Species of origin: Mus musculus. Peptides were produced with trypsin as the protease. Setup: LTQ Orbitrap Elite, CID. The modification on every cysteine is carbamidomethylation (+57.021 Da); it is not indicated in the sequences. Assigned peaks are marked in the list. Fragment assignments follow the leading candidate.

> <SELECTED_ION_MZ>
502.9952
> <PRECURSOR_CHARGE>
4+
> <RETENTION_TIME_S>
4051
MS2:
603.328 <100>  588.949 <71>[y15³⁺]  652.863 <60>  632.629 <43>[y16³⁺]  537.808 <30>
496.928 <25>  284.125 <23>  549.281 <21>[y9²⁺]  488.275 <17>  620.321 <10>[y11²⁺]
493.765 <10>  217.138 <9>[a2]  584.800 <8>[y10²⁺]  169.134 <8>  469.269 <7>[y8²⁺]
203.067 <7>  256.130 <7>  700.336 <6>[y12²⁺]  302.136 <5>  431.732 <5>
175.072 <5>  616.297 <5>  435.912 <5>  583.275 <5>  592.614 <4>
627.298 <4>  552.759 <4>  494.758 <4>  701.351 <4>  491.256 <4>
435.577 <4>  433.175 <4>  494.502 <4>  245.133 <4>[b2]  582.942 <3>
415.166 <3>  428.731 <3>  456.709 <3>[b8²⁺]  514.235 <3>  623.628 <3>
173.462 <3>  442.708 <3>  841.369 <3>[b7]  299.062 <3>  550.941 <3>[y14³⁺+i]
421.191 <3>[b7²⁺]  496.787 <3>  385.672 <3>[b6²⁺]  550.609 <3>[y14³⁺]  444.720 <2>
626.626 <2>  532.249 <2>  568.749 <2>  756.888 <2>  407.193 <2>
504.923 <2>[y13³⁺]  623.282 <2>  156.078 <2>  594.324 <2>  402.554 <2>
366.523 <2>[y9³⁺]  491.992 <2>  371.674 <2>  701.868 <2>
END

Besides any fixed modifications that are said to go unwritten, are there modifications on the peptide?
No, nothing to report.

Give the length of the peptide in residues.
A total of 17 residues.

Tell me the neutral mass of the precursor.
2007.952 Da; that is (m/z − 1.00728) times 4.

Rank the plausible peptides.
LMDHICAACGQVQHLQK (prob. 0.99)

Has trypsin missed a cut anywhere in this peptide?
No, none.

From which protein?
Conserved oligomeric Golgi complex subunit 5 (Cog5, Q8C0L8), residues 306 to 322.

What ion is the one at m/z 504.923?
m/z 504.923 is assigned as y13³⁺, that is, the last 13 residues (ICAACGQVQHLQK), charge 3+.

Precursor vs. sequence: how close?
Calculated m/z: 502.9933; error: +3.8 ppm.